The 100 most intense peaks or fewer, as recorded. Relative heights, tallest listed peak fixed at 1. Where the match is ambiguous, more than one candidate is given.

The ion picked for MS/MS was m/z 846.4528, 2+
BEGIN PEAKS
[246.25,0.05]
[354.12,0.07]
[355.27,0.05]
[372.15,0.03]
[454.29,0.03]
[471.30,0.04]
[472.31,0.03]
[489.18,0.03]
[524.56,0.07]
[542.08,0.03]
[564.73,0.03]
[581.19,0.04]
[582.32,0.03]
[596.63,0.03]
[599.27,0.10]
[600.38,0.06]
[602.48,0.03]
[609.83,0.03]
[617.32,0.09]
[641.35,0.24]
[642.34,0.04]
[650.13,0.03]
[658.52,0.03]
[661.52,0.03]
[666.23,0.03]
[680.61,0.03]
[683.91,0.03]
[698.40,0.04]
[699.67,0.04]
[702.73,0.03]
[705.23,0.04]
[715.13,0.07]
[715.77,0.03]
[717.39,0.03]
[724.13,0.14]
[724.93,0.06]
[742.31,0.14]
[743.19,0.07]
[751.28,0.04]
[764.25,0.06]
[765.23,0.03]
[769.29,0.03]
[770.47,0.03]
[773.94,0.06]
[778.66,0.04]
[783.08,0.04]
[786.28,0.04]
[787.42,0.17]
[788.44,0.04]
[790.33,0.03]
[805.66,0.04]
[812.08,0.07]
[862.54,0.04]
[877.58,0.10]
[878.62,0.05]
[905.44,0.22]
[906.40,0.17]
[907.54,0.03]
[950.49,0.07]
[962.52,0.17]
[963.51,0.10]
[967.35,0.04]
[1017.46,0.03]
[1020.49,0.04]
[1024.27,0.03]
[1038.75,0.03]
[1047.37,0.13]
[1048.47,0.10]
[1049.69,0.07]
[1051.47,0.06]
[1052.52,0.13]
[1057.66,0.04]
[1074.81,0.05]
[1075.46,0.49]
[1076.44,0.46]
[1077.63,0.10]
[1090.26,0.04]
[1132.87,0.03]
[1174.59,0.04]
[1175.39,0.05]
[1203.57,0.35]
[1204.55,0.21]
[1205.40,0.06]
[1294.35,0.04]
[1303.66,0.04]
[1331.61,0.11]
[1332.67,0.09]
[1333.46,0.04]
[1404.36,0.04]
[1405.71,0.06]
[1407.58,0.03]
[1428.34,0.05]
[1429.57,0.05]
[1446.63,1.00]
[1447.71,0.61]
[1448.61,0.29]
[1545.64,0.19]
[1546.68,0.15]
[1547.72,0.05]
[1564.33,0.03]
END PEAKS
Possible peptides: {"IRQGWTYGIQQDVK": "near certain, 99%"}
Mods: none | Mass error: +7.1 ppm | Intensity explained: 56% | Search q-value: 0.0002 | Precursor neutral mass: 1690.891 Da
Annotation: y2 = 246.25, y4 = 489.18, y5-H2O = 599.27, y5 = 617.32, b5 = 641.35, b5 isotope = 642.34, b12++ or b6-H2O = 724.13, b6 = 742.31, b6 isotope = 743.19, y7-H2O = 769.29, y7 = 787.42, y7 isotope = 788.44, b7 = 905.44, y8 = 950.49, b8 = 962.52, b8 isotope = 963.51, y9 = 1051.47, b9 = 1075.46, b10 = 1203.57, b10 isotope = 1204.55, a11 = 1303.66, b11 = 1331.61, b11 isotope = 1332.67, y12-NH3 = 1405.71, b12-NH3 = 1429.57, b12 = 1446.63, b12 isotope = 1447.71, b13 = 1545.64, b13 isotope = 1546.68

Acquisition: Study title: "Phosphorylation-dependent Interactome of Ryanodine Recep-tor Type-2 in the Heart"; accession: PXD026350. Species: Mus musculus. The sample: material: heart ventricle lysate. Protein digestion was performed with trypsin. Mass spectrometer LTQ Orbitrap Discovery, fragmentation CID. Fragments were measured at unit resolution, so match them within 0.5 m/z.